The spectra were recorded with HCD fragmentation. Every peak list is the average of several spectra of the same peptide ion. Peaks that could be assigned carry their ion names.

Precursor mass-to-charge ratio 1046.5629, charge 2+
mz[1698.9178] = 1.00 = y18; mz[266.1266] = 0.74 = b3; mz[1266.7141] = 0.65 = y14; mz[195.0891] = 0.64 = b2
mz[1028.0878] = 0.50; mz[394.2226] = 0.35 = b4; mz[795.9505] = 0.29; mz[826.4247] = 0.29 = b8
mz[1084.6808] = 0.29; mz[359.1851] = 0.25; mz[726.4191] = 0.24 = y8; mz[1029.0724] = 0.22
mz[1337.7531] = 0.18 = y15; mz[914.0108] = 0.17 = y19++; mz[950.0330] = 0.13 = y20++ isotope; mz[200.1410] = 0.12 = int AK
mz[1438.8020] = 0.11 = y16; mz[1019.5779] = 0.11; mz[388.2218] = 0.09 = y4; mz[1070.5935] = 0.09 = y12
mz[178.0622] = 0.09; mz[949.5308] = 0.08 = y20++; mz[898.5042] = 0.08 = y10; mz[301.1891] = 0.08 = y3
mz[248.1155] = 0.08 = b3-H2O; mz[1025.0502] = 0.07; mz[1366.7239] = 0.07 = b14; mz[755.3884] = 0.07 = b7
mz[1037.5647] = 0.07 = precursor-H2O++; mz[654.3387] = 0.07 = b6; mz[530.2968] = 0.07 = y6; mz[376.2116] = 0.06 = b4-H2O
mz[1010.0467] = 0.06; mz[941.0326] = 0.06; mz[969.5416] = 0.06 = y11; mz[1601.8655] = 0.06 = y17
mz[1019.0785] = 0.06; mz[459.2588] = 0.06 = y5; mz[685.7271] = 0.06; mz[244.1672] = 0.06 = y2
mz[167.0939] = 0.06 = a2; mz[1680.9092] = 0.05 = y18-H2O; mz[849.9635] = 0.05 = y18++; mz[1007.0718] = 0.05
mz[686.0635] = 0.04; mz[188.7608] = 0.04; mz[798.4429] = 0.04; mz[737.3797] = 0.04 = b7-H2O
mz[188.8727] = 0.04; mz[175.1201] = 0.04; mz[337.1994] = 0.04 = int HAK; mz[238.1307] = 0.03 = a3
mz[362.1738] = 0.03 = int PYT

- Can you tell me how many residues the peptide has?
  It has 22 residues.

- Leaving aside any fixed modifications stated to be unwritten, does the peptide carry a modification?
  Negative.

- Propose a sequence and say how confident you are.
  GHAKPYTAPVTATAPVAASGPK
Conf.: near certain

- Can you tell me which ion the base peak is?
  You are looking at y18 at m/z 1698.9178, which corresponds to the last 18 residues (PYTAPVTATAPVAASGPK), charge 1+.